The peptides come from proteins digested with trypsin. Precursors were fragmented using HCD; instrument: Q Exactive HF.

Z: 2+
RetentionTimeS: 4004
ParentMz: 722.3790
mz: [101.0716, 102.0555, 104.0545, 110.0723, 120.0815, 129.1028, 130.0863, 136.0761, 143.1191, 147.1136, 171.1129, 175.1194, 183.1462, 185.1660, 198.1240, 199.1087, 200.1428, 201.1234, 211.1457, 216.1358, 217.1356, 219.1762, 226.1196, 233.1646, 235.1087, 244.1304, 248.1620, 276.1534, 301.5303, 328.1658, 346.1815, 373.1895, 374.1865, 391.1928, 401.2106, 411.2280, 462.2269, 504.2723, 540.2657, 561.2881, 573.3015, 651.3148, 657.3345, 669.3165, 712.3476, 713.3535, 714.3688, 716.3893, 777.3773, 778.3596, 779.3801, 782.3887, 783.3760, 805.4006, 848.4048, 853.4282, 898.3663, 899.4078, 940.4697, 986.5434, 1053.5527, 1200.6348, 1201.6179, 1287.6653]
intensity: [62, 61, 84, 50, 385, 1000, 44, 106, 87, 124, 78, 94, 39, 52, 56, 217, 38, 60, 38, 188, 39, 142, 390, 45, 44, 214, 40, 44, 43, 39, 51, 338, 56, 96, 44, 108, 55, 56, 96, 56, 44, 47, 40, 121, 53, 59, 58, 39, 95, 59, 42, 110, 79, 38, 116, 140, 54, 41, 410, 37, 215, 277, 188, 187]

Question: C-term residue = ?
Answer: Lysine [K].

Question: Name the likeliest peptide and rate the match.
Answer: [Carbamidomethyl]-VSFLSALEEYTK
Certainty: high
Other candidates: none

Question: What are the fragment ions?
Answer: 129.1028 = a1+, 940.4697 = y8+, 226.1196 = b2-H2O+, 120.0815 = F immonium, 373.1895 = b3-H2O+, 1200.6348 = y10+, 1053.5527 = y9+, 244.1304 = b2+, 216.1358 = a2+, 1287.6653 = y11+, 853.4282 = y7+, 147.1136 = y1+, 669.3165 = y5+, 782.3887 = y6+, 411.2280 = y3+, 136.0761 = Y immonium, 540.2657 = y4+, 391.1928 = b3+, 102.0555 = E immonium, 201.1234 = internal LS, 713.3535 = prec-H2O++, 504.2723 = b4+, 462.2269 = y8-NH3++, 651.3148 = y5-H2O+, 235.1087 = internal SF, 573.3015 = b5-H2O+, 130.0863 = y1-NH3+, 248.1620 = y2+